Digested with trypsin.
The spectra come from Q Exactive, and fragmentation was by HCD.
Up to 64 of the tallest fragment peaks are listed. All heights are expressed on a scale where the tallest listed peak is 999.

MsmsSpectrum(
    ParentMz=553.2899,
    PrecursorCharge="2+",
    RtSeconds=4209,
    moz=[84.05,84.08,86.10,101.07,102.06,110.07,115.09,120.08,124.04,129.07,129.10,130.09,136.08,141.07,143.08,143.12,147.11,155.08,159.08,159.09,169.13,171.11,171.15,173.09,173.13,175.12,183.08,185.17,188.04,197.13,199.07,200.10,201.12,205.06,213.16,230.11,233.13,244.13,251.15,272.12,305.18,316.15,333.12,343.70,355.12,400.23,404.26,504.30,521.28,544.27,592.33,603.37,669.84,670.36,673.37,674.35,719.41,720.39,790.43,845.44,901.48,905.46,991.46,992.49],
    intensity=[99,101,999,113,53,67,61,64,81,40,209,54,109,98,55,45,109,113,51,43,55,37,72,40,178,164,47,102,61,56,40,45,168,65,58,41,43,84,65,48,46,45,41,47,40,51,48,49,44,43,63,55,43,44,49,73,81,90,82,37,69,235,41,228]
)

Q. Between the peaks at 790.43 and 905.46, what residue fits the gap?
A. The gap is 115.03, which matches asparagine (N) with deamidation, residue mass 115.03.

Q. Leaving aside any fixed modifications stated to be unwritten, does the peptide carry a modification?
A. Yes, the peptide bears deamidation on N3.

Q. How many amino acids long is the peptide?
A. The peptide has 11 residues.

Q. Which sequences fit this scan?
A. ISN[+0.9840]ASEVVASK [almost certain]

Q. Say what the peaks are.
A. 86.10 immonium L/I, 905.46 y(9), 992.49 y(10), 129.10 y(1)-H2O, 173.13 a(2), 201.12 b(2), 147.11 y(1), 84.08 immonium K-NH3, 84.05 immonium E-H2O, 790.43 y(8), 130.09 y(1)-NH3, 102.06 immonium E, 305.18 y(3), 316.15 b(3)